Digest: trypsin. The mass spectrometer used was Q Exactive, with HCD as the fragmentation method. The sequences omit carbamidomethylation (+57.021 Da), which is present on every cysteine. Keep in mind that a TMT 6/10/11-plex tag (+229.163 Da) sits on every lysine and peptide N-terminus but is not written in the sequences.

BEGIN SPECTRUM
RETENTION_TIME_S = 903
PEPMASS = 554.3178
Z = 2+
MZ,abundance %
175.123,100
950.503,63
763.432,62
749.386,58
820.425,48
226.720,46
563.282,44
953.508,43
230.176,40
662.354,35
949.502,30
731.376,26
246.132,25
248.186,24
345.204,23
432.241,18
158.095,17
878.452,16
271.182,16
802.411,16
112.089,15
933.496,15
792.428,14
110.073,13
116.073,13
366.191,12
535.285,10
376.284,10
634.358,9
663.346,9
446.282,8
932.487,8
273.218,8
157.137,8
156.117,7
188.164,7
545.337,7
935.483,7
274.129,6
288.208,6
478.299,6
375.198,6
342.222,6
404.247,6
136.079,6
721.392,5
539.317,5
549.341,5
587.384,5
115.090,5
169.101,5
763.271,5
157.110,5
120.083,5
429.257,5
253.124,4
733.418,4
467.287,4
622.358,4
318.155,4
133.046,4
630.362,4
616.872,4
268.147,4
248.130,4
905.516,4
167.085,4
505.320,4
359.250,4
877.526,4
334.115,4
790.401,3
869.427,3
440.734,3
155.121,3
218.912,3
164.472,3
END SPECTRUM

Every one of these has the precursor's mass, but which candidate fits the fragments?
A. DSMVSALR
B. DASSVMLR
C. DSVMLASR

Answer: A (DSMVSALR).

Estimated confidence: 99%
Explained peaks: y1 = 175.123; y2 = 288.208; y3 = 359.250; y4 = 446.282; y7 = 763.432; b1 = 345.204; b2 = 432.241; b3 = 563.282; b4 = 662.354; b5 = 749.386; b6 = 820.425; b7 = 933.496; y1-H2O = 157.110; y1-NH3 = 158.095; y2-NH3 = 271.182; y3-NH3 = 342.222; y4-NH3 = 429.257; b5-H2O = 731.376; b6-H2O = 802.411; a2 = 404.247; a3 = 535.285; a4 = 634.358; a5 = 721.392; a6 = 792.428; a7 = 905.516; int SMV = 318.155; immonium R-NH3 = 112.089; intact tag = 230.176; b4 M+1 = 663.346